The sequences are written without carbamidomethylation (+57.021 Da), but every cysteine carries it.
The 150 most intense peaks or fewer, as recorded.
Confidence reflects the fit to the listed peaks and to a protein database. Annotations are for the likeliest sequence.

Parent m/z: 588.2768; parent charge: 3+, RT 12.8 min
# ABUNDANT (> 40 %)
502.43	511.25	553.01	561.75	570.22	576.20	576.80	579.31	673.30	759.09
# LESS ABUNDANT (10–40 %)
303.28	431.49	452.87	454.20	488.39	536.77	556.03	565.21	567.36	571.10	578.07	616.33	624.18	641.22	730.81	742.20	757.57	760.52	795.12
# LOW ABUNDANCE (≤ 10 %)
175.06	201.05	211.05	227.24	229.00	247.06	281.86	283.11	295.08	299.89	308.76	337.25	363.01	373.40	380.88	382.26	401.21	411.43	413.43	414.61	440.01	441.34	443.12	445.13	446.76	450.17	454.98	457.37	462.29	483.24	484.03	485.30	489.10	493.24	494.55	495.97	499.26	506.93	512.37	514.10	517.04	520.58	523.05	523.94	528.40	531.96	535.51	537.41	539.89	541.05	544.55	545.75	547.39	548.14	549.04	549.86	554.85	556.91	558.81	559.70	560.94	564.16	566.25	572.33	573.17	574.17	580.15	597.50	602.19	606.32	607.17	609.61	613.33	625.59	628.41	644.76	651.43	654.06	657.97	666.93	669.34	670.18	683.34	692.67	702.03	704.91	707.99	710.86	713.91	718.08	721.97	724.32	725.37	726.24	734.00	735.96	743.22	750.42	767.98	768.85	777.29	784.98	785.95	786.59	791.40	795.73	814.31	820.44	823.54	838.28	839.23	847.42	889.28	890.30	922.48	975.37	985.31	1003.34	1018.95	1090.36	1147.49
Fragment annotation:
* 561.75 = y10^2
* 570.22 = b5
* 511.25 = y9^2
* 502.43 = b9^2
* 673.30 = y6
* 641.22 = b6
* 760.52 = y7
* 624.18 = b6-17
* 616.33 = y5
* 795.12 = b15^2
* 730.81 = b14^2
* 536.77 = b10-18^2
* 742.20 = b7
* 571.10 = b5 iso1
* 565.21 = b11-18^2
* 303.28 = y2
* 454.20 = y8^2
* 380.88 = y7^2
* 337.25 = y6^2
* 710.86 = y13^2
* 724.32 = b7-18
* 743.22 = b7 iso1
* 175.06 = y1
* 1090.36 = b10
* 1147.49 = b11
Peptide call: VENNLATNM[Oxidation]SGGQQQR
Assignment confidence: high, 99%
Close rivals: none in contention
Theoretical neutral mass: 1761.8064 Da; Precursor mass error: +1.2 ppm; Intensity explained: 38%; Cleavages seen: 10 of 15; Observed mass: 1761.809 Da; Stretches of unproven order: V1-N3, N4-L5, G12-Q14

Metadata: The study covers Acetobacterium wieringae and Anaerotignum neopropionicum DSM 3847. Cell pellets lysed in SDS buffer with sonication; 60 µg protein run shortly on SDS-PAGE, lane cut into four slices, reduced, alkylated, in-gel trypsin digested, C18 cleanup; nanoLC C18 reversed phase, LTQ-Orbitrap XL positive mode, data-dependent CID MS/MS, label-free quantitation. The sample: strain: Acetobacterium wieringae strain JM + Anaerotignum neopropionicum DSM 3847; material: cell pellet; treatment: carbon monoxide with 20 mM acetate; medium: basal medium with 1 mM formate, 0.1 g/L yeast extract, 20 mM acetate, CO/N2/CO2 (50:30:20) headspace; time: day 15; extract: SDS lysate, in-gel trypsin digest; fraction: gel slice 3. Proteolysis was carried out with trypsin. Fragment ions were generated by CID. MS2 resolution: low (0.5 m/z tolerance).